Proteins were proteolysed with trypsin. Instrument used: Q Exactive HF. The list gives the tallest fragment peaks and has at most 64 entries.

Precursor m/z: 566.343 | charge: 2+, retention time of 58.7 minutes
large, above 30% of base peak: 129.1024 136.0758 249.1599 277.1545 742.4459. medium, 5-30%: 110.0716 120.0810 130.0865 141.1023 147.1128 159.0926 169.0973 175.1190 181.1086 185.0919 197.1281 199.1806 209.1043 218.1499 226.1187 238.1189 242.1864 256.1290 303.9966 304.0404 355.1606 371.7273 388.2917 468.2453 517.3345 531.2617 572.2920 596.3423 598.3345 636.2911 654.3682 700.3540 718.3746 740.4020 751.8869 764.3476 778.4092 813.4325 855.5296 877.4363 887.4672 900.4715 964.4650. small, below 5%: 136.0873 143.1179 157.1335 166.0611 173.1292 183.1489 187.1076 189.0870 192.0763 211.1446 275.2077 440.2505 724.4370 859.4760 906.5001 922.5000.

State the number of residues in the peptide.
9 amino acid residues.

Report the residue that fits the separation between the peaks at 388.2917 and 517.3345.
The gap comes to 129.0428. The residue that fits is glutamate (E), residue mass 129.0426.

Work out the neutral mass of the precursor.
1130.671 Da, from (m/z − 1.00728) × 2.

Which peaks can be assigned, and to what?
y1-H2O = 129.10 | y1-NH3 = 130.09 | immonium Y = 136.08 | y1 = 147.11 | int IP-CO = 183.15 | int IP = 211.14 | int PQ = 226.12 | int LK = 242.19 | a2 = 249.16 | y2 = 275.21 | b2 = 277.15 | int PQE = 355.16 | y6 2+ = 371.73 | y3 = 388.29 | int IPQE = 468.25 | y4 = 517.33 | int PQELK = 596.34 | y6-H2O = 724.44 | y6 = 742.45 | y7 = 855.53

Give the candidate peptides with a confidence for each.
YLIPQELKK
Reliability: very high, 99%
Not ruled out: none
Probable co-eluting peptide: APSIQWM[Oxidation]QR, 2+, precursor 566.78. Ions: b2 = 169.10 | y1 = 175.12 | b3 = 256.13 | y4 = 636.29 | y5 = 764.35 | y6 = 877.44 | y7 = 964.47